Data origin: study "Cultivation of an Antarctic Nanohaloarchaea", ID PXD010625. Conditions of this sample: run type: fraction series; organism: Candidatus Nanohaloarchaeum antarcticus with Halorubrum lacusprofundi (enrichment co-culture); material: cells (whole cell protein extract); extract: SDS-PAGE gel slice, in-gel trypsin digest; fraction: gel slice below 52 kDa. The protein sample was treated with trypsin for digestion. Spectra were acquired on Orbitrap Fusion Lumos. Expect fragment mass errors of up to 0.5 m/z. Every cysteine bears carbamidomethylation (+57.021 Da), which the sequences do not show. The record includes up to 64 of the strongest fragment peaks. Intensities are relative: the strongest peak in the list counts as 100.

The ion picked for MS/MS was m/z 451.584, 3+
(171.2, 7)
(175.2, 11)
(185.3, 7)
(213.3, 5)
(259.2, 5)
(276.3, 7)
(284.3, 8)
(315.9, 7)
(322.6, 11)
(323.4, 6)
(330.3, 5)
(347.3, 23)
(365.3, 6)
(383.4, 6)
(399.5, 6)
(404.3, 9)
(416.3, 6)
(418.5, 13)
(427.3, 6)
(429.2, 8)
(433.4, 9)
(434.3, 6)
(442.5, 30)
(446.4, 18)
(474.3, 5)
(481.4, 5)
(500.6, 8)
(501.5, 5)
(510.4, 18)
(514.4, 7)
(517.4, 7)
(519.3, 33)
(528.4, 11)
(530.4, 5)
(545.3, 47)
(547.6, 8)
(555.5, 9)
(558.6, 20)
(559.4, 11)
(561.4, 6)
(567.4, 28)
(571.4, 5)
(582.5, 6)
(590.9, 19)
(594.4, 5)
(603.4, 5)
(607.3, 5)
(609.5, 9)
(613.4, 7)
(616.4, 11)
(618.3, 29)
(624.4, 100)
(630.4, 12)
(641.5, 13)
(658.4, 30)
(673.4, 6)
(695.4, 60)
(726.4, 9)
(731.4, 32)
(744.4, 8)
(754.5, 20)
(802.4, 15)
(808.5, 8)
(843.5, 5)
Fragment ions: 624.4 -> y6, 695.4 -> y7, 545.3 -> b5, 658.4 -> b6, 567.4 -> y5, 347.3 -> y3 or b3, 446.4 -> b4, 510.4 -> y4, 175.2 -> y1, 528.4 -> b5-NH3, 429.2 -> b4-NH3, 808.5 -> y8, 284.3 -> y5(2+), 517.4 -> a5, 365.3 -> b7(2+), 607.3 -> y6-NH3, 603.4 -> y12(2+), 843.5 -> b9
Peptide: M[+15.9949]KAVVLAGGYATR
Confidence: 99%
PTMs: oxidation on M1; Molecular formula: C59H101N17O17S; Monoisotopic mass: 1351.7282 Da; Order taken from the database: K2-V4, Y10-T12